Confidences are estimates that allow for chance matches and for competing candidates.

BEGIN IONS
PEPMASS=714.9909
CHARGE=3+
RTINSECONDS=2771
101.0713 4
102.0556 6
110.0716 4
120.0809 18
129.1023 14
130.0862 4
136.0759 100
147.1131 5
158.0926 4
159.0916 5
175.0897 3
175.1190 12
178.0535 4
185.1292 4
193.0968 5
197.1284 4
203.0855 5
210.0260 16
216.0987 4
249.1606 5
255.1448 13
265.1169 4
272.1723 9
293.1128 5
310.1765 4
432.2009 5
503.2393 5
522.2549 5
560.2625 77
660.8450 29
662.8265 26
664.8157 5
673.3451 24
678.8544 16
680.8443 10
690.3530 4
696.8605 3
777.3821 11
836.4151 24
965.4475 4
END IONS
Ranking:
1. MALSQYTYGYEYLGAC(+57.02)PR 99%
PTMs: carbamidomethylation on C16 | Error: -1.9 ppm | From protein: Dynein axonemal heavy chain 6 (DNAH6, Q9C0G6) | Residues: 1427-1444 | Organism: Homo sapiens
Annotation: 136.0759 = imm. Y | 560.2625 = y5+ | 836.4151 = y7+ | 673.3451 = y6+ | 255.1448 = y2-NH3+ | 175.1190 = y1+ | 272.1723 = y2+ | 102.0556 = imm. E | 293.1128 = internal-YE | 503.2393 = y4+ | 432.2009 = y3+ | 203.0855 = b2+ | 216.0987 = internal-SQ | 185.1292 = internal-AL | 265.1169 = internal-YT | 101.0713 = imm. Q | 965.4475 = y8+ | 158.0926 = y1-NH3+ | 175.0897 = a2+

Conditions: Organism of origin: Homo sapiens. The sample: material: ejaculated spermatozoa. The proteins underwent trypsin digestion. For these spectra the fragmentation method was HCD.